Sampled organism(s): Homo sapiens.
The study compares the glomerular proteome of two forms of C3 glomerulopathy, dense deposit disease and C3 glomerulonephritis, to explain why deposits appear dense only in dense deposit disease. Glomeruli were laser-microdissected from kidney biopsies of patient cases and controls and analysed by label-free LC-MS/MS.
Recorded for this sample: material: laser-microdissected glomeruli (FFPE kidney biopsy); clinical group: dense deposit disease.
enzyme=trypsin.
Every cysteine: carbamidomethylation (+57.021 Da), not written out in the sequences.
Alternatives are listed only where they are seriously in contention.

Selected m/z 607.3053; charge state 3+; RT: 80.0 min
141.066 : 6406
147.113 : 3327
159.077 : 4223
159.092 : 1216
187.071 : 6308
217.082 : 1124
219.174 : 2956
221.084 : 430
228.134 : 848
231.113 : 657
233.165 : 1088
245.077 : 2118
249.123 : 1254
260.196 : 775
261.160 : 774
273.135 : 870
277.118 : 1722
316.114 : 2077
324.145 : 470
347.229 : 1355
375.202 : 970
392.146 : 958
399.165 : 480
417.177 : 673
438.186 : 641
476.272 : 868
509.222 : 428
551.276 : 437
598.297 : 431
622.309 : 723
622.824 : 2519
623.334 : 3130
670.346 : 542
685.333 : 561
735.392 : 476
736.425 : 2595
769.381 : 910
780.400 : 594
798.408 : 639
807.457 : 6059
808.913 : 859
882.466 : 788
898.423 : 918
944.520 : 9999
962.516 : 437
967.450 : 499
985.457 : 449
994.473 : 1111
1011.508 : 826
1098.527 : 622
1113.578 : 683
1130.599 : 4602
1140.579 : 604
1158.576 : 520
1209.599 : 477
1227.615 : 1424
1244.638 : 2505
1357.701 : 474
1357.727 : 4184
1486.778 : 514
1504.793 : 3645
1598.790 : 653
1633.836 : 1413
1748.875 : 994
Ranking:
  ADEFLNWHALFESIK: 0.99
Calculated mass: 1818.8941 Da
Mass error: -0.0 ppm
Intensity explained: 75%
Bond coverage: 14 of 14
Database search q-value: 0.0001
From protein: Keratinocyte differentiation-associated protein (KRTDAP, P60985)
Organism: Homo sapiens
Assigned peaks:
147.113	y1 +K
260.196	y2 +I
347.229	y3 +S
476.272	y4 +E
623.334	y5 +F
736.425	y6 +L
807.457	y7 +A
944.520	y8 +H
1130.599	y9 +W
1244.638	y10 +N
622.824	y10^2+
1357.727	y11 +L
1504.793	y12 +F
1633.836	y13 +E
1748.875	y14 +D
187.071	b2 +AD
316.114	b3 +E
1113.578	y9-17
1227.615	y10-17
1486.778	y12-18
808.913	y13-17^2+
159.077	a2
217.082	int. ES
228.134	int. LN
233.165	int. FL-28
245.077	int. DE
249.123	int. EF-28
261.160	int. FL
277.118	int. EF
324.145	int. WH
375.202	int. FLN
392.146	int. DEF
438.186	int. NWH
509.222	int. NWHA
551.276	int. LNWH
159.092	Imm-W